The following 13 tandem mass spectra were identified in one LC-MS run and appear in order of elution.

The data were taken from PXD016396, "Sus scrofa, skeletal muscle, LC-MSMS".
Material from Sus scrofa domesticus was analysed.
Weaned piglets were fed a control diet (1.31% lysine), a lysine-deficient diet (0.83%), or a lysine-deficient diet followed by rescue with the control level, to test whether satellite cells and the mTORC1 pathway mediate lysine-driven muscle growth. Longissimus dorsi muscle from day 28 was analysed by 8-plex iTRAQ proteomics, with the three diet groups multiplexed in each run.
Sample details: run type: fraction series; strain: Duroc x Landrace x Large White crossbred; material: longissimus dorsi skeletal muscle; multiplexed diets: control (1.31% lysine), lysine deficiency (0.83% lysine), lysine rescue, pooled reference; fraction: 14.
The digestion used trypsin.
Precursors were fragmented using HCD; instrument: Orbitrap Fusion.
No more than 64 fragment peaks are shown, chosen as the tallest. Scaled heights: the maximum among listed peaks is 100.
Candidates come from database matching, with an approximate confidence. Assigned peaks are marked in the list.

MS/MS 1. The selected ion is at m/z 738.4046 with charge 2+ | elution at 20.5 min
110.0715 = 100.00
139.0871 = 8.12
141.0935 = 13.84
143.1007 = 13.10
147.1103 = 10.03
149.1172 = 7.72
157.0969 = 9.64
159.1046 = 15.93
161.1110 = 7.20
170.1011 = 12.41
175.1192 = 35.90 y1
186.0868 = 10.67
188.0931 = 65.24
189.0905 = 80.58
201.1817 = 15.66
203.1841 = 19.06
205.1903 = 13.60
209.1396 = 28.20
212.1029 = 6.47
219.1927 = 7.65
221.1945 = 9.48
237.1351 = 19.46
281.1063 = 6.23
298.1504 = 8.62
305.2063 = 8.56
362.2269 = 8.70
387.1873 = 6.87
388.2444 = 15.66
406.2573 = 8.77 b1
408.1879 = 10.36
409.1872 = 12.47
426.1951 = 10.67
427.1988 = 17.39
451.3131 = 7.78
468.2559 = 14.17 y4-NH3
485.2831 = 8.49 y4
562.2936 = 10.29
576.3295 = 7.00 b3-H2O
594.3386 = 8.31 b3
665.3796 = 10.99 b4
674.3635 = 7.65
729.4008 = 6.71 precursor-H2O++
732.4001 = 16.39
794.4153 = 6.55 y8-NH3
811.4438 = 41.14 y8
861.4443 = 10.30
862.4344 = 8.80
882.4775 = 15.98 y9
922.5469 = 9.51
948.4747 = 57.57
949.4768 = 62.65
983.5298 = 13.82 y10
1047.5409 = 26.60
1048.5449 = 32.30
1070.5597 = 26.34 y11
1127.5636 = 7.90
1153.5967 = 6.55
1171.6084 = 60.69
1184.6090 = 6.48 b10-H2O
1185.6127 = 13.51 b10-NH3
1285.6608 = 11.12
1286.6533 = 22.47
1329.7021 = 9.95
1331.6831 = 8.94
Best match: [iTRAQ8plex]-TSTAPAASPNVR
Certainty: 0.99
Modifications: an iTRAQ 8-plex tag on the N-terminus; Formula: C55[13C]7H106N19[15N]O21; Precursor mass error: -6.8 ppm; Cleavages seen: 6 of 11

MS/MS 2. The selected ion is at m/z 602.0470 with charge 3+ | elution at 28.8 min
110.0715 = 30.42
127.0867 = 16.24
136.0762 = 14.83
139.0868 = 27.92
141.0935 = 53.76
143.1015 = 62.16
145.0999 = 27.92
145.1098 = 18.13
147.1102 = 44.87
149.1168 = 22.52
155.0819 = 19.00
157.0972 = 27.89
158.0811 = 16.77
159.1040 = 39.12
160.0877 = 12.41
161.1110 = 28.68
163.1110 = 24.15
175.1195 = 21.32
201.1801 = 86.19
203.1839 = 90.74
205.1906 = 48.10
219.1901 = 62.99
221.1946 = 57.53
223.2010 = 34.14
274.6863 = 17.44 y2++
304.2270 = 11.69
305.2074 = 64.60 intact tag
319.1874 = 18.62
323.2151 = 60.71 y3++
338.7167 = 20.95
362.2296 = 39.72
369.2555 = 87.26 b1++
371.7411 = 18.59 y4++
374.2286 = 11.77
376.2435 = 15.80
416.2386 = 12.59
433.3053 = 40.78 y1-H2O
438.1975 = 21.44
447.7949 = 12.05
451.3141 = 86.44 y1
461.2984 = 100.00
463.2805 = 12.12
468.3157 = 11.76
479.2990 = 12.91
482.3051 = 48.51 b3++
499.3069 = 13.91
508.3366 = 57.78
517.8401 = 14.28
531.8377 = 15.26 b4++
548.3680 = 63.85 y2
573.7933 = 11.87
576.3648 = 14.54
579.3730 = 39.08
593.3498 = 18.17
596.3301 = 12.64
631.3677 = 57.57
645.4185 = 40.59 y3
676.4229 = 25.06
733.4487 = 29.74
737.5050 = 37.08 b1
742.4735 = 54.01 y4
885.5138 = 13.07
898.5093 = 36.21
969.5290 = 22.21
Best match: [iTRAQ8plex]-K[iTRAQ8plex]PEVPPPK[iTRAQ8plex]
Certainty: 0.99
Modifications: an iTRAQ 8-plex tag on the N-terminus, an iTRAQ 8-plex tag on K1 and an iTRAQ 8-plex tag on K8; Formula: C63[13C]21H142N19[15N]3O20; Precursor mass error: -10.8 ppm; Cleavages seen: 6 of 7; Protein: Titin (A0A480SN35); Protein's organism: Sus scrofa

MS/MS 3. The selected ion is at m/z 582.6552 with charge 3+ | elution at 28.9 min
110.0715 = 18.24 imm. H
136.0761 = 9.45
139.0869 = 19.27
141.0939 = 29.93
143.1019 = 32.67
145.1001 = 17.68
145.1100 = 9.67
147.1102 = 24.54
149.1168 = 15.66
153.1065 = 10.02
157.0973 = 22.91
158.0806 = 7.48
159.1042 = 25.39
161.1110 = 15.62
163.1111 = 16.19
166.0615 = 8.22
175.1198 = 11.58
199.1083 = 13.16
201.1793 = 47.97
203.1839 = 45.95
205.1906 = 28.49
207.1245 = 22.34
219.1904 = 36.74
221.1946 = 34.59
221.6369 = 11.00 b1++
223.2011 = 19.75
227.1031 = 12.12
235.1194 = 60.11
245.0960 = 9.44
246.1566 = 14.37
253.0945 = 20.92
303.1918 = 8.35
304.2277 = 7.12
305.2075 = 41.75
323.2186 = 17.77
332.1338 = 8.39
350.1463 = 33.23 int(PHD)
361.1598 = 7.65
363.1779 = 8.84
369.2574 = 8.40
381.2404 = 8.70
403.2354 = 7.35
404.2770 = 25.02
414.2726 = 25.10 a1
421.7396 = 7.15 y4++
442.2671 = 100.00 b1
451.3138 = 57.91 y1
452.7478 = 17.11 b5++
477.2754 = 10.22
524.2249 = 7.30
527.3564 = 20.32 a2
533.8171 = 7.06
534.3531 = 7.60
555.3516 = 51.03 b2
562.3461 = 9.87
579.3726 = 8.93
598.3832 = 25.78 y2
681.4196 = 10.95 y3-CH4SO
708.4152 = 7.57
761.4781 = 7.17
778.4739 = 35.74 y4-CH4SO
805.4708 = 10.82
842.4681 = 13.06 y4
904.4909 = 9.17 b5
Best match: [iTRAQ8plex]-HLPHDPM[Oxidation]FK[iTRAQ8plex]
Certainty: 0.99
Modifications: an iTRAQ 8-plex tag on the N-terminus, oxidation on M7 and an iTRAQ 8-plex tag on K9; Formula: C66[13C]14H124N20[15N]2O19S; Precursor mass error: -6.1 ppm; Cleavages seen: 5 of 8

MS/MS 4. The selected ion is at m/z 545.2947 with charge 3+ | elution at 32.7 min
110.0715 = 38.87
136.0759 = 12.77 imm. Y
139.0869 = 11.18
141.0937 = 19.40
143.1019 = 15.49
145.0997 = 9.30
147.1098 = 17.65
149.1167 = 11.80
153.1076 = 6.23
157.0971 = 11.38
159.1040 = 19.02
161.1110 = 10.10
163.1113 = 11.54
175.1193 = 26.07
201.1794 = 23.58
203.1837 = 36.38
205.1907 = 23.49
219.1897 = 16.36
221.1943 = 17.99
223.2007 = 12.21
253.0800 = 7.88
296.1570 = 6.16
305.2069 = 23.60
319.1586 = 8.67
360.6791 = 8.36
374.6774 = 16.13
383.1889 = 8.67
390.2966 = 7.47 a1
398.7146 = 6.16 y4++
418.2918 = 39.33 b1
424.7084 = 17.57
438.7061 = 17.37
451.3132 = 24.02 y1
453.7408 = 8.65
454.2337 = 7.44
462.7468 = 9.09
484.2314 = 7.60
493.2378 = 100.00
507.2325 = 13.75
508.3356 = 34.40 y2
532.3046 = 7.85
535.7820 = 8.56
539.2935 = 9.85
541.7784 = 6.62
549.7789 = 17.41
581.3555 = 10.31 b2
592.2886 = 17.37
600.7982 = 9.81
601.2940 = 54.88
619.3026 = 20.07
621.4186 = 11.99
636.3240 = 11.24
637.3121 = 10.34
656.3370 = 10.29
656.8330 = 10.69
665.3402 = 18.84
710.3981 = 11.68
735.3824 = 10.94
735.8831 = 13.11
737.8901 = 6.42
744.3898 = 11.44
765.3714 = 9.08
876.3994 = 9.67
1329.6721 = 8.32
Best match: [iTRAQ8plex]-LYPC[Carbamidomethyl]QC[Carbamidomethyl]GK[iTRAQ8plex]
Certainty: 0.90
Modifications: an iTRAQ 8-plex tag on the N-terminus, carbamidomethylation on C4, carbamidomethylation on C6 and an iTRAQ 8-plex tag on K8; Formula: C57[13C]14H116N18[15N]2O19S2; Precursor mass error: +2.8 ppm; Cleavages seen: 5 of 7; Protein: Zinc finger and BTB domain-containing protein 43 (ZBTB43, A0A287A6M7); Protein's organism: Sus scrofa

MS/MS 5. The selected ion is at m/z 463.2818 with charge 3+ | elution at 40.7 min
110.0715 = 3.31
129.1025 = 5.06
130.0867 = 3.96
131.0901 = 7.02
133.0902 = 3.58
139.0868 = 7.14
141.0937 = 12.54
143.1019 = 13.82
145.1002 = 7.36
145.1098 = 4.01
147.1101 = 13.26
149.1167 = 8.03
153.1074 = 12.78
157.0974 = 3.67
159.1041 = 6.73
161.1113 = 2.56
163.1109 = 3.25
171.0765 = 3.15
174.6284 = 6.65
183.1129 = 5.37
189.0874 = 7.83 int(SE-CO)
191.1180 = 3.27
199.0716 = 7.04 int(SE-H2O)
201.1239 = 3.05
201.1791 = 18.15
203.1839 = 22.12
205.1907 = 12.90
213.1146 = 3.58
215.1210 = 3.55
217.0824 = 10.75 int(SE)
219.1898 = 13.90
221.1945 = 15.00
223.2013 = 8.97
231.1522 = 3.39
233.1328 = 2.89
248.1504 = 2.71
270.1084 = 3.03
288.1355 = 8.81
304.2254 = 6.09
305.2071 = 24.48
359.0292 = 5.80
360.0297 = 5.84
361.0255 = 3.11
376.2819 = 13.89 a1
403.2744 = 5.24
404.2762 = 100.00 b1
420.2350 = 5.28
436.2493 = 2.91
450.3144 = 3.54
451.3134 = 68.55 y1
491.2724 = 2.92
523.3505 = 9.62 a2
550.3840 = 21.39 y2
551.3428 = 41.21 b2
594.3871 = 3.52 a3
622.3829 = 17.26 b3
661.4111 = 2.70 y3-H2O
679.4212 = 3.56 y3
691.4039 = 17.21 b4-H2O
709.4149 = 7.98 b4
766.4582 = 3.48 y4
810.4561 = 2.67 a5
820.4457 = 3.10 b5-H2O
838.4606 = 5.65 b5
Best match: [iTRAQ8plex]-VFASEVK[iTRAQ8plex]
Certainty: 0.99
Modifications: an iTRAQ 8-plex tag on the N-terminus and an iTRAQ 8-plex tag on K7; Formula: C50[13C]14H106N14[15N]2O17; Precursor mass error: -6.9 ppm; Cleavages seen: 6 of 6

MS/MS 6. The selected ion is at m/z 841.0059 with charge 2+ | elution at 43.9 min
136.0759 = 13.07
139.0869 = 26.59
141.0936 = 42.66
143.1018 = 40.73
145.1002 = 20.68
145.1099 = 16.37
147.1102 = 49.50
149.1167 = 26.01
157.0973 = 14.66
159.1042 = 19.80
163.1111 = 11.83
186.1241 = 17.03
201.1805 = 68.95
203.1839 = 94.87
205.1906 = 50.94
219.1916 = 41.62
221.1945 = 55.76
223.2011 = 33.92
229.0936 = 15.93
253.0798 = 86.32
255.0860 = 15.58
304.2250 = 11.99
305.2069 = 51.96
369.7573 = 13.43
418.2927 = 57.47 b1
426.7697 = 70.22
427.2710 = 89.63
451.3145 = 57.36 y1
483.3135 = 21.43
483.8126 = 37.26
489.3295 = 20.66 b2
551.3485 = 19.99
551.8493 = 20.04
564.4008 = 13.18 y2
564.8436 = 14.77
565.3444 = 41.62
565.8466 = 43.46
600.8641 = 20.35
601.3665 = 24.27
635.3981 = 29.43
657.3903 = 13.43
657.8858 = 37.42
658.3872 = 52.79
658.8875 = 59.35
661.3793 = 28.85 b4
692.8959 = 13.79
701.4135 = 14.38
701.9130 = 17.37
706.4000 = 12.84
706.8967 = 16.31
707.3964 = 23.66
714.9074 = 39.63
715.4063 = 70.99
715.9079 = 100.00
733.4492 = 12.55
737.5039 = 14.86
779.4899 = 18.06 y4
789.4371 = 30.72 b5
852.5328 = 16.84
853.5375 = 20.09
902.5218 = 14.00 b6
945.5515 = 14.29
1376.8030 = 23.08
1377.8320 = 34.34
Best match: [iTRAQ8plex]-IAGDQISQIK[iTRAQ8plex]
Certainty: 0.90
Modifications: an iTRAQ 8-plex tag on the N-terminus and an iTRAQ 8-plex tag on K10; Formula: C60[13C]14H129N19[15N]2O22; Precursor mass error: -3.5 ppm; Cleavages seen: 7 of 9

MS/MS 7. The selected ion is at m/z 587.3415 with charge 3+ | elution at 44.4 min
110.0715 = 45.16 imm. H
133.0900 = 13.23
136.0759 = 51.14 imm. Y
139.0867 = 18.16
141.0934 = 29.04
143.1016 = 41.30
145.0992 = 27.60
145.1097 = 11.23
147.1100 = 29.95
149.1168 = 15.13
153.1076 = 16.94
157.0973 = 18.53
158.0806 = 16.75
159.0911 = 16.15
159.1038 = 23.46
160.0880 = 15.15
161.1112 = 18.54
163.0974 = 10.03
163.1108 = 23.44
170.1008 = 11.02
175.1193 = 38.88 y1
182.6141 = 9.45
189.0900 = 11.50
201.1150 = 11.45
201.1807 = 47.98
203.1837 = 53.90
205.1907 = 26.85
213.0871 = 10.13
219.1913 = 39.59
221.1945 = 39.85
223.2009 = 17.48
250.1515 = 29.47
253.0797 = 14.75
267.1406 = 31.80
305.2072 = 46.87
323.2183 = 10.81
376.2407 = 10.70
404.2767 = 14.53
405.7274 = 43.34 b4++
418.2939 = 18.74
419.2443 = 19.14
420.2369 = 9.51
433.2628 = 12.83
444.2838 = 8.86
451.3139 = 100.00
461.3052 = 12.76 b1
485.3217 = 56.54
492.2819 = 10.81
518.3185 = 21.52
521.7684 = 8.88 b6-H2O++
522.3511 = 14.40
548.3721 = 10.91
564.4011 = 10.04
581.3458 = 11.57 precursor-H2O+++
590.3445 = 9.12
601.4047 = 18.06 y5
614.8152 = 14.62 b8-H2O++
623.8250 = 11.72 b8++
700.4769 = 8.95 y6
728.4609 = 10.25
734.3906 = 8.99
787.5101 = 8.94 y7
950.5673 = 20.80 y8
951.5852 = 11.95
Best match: [iTRAQ8plex]-RHPDYSVSLLLR
Certainty: 0.99
Modifications: an iTRAQ 8-plex tag on the N-terminus; Formula: C72[13C]7H130N23[15N]O21; Precursor mass error: -1.2 ppm; Cleavages seen: 7 of 11

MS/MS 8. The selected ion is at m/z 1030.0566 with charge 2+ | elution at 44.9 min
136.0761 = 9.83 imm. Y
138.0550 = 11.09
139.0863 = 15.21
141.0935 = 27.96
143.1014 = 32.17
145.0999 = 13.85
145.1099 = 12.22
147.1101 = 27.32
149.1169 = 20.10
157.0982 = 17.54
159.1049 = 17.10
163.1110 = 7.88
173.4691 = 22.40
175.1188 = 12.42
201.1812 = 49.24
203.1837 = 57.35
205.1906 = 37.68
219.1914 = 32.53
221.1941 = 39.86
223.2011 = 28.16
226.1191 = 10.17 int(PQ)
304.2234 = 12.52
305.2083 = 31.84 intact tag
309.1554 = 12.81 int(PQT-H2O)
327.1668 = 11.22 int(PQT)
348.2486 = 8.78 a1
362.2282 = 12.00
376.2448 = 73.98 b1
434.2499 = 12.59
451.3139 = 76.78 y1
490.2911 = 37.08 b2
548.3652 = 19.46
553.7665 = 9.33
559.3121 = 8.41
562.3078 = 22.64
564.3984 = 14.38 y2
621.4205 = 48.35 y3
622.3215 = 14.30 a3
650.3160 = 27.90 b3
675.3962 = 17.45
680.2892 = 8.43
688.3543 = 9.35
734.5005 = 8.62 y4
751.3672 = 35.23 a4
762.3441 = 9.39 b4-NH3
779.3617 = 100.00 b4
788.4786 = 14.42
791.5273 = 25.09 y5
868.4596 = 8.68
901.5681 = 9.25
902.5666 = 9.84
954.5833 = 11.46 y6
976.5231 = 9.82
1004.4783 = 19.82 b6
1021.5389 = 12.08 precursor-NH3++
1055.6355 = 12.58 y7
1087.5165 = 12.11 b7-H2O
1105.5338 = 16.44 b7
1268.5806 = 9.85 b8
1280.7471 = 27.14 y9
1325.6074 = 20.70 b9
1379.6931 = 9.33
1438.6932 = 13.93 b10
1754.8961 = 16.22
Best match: [iTRAQ8plex]-ANC[Carbamidomethyl]EPQTYGIGLK[iTRAQ8plex]
Certainty: 0.99
Modifications: an iTRAQ 8-plex tag on the N-terminus, carbamidomethylation on C3 and an iTRAQ 8-plex tag on K13; Formula: C76[13C]14H147N23[15N]2O27S; Precursor mass error: -2.1 ppm; Cleavages seen: 11 of 12

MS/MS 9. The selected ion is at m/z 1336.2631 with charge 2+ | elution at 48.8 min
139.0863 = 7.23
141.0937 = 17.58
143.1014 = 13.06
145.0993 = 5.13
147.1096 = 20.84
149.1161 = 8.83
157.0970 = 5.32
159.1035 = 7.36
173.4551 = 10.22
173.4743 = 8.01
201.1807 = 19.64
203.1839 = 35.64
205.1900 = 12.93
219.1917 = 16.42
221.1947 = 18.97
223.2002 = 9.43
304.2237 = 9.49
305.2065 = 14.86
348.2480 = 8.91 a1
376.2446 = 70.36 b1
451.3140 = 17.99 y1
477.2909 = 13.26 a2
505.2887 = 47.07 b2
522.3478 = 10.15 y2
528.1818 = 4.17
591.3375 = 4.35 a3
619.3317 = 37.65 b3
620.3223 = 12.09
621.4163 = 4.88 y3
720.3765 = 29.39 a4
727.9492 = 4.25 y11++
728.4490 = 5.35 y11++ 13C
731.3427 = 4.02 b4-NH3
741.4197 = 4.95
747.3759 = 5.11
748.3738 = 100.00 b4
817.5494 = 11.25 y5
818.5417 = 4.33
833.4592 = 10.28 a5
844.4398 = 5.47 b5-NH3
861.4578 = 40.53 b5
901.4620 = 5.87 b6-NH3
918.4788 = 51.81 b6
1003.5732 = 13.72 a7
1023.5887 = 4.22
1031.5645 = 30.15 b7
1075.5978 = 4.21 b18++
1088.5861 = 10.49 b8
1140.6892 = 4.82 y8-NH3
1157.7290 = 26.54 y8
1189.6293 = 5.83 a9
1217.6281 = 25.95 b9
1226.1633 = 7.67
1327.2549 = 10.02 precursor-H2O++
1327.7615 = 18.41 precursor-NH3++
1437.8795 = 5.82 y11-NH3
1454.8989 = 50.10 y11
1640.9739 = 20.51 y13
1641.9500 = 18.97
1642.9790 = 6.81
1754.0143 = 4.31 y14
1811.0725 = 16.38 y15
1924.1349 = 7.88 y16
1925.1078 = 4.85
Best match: [iTRAQ8plex]-AENEIGIGEPSLPSRPVVAK[iTRAQ8plex]
Certainty: 0.99
Modifications: an iTRAQ 8-plex tag on the N-terminus and an iTRAQ 8-plex tag on K20; Formula: C104[13C]14H199N31[15N]2O36; Precursor mass error: -1.8 ppm; Cleavages seen: 14 of 19

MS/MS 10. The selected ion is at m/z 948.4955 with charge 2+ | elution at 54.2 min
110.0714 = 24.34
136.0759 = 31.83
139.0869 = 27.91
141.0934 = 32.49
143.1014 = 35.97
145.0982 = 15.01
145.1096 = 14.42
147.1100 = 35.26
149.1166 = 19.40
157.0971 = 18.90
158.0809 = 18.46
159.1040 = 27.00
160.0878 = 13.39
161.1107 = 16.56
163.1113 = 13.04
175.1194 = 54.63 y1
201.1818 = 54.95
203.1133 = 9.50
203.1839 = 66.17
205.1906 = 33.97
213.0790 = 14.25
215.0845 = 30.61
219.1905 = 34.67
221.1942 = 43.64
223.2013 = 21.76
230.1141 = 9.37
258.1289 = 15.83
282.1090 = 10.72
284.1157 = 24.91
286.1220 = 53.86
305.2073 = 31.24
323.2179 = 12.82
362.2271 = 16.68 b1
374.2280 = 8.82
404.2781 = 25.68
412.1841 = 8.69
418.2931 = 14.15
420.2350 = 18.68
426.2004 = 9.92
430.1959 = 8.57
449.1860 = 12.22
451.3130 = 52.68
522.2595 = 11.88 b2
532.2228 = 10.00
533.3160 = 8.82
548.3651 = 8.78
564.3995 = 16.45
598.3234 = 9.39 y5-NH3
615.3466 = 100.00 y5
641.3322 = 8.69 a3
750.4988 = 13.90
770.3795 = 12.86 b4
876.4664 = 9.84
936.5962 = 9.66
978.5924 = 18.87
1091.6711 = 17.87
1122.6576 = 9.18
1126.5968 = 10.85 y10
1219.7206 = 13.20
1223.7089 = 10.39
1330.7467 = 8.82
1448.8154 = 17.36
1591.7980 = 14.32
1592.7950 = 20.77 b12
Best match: [iTRAQ8plex]-GC[Carbamidomethyl]FTPVVTDPITER
Certainty: 0.90
Modifications: an iTRAQ 8-plex tag on the N-terminus and carbamidomethylation on C2; Formula: C76[13C]7H134N21[15N]O26S; Precursor mass error: -0.1 ppm; Cleavages seen: 6 of 13

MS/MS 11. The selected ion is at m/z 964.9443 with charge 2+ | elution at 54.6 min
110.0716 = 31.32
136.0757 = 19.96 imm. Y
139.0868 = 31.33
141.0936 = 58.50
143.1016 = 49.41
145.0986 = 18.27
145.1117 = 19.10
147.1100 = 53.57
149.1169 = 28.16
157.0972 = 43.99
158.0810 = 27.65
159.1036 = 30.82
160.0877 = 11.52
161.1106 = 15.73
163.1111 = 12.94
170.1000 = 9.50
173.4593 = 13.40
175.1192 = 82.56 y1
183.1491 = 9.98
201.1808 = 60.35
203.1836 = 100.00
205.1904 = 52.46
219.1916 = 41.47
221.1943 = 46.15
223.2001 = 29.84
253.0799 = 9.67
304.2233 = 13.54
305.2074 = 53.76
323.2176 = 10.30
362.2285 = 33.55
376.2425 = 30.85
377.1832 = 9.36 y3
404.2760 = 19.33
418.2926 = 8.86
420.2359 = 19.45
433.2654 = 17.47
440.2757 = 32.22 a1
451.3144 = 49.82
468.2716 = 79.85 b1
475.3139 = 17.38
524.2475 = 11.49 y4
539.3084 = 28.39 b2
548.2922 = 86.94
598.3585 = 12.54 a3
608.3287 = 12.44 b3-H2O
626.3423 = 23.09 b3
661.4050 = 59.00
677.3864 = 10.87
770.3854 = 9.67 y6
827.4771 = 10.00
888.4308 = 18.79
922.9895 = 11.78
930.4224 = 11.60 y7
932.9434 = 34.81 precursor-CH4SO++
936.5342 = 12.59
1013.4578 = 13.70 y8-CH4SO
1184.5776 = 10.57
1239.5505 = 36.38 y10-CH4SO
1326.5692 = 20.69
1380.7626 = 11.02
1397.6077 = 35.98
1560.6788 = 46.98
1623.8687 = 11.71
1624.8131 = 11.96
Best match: [iTRAQ8plex]-YASPEM[Oxidation]C[Carbamidomethyl]FVFSDR
Certainty: 0.99
Modifications: an iTRAQ 8-plex tag on the N-terminus, oxidation on M6 and carbamidomethylation on C7; Formula: C78[13C]7H125N20[15N]O26S2; Precursor mass error: -0.6 ppm; Cleavages seen: 8 of 12

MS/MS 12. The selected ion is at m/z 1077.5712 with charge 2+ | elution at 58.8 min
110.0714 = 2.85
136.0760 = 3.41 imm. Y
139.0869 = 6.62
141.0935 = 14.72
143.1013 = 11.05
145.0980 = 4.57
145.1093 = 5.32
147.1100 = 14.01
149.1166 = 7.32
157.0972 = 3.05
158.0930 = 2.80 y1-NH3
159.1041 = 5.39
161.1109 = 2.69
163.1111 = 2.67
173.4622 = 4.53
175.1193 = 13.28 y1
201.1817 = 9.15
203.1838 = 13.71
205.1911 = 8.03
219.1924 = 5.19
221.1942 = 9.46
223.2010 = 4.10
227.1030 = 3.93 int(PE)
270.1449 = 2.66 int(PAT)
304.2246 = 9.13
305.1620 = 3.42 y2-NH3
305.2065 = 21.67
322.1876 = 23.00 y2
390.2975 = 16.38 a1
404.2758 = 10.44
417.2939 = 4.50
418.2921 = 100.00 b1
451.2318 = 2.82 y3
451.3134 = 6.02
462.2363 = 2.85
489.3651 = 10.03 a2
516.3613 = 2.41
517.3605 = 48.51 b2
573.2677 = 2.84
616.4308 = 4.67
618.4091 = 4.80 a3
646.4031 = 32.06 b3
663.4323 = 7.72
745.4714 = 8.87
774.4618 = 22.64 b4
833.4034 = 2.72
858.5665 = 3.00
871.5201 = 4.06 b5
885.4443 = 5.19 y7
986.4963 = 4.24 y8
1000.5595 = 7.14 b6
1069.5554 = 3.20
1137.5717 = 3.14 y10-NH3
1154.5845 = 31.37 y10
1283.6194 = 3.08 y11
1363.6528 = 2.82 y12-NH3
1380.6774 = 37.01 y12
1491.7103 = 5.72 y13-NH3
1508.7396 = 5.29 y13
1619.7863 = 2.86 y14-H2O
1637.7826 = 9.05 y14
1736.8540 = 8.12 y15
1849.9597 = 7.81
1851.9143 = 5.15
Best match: [iTRAQ8plex]-LVEQPEPATGYTLEFR
Certainty: 0.99
Modifications: an iTRAQ 8-plex tag on the N-terminus; Formula: C91[13C]7H152N23[15N]O30; Precursor mass error: -1.5 ppm; Cleavages seen: 11 of 15

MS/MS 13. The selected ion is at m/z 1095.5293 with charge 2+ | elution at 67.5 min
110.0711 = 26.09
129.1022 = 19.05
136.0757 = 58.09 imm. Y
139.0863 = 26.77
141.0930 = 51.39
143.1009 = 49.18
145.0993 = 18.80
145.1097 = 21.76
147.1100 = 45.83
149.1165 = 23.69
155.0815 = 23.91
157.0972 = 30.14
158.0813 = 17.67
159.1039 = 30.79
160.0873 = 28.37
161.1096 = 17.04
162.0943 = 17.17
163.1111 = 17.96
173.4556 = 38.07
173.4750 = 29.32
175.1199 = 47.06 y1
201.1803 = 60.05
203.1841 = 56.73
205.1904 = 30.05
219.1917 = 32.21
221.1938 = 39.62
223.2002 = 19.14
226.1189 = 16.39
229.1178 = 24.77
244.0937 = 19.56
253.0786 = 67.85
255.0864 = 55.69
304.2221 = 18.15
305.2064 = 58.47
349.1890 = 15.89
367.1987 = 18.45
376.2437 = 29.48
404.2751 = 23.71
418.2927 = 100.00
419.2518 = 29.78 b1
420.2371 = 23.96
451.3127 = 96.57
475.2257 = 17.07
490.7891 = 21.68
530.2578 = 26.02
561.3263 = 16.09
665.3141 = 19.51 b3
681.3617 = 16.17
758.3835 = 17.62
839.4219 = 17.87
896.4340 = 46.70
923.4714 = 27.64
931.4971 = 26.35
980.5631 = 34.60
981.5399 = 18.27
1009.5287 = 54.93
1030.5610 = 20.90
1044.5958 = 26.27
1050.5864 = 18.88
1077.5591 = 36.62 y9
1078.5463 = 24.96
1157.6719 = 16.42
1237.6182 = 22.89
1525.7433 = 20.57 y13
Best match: [iTRAQ8plex]-NMDGYIDAEELAEIFR
Certainty: 0.90
Modifications: an iTRAQ 8-plex tag on the N-terminus; Formula: C89[13C]7H148N23[15N]O32S; Precursor mass error: -8.1 ppm; Cleavages seen: 4 of 15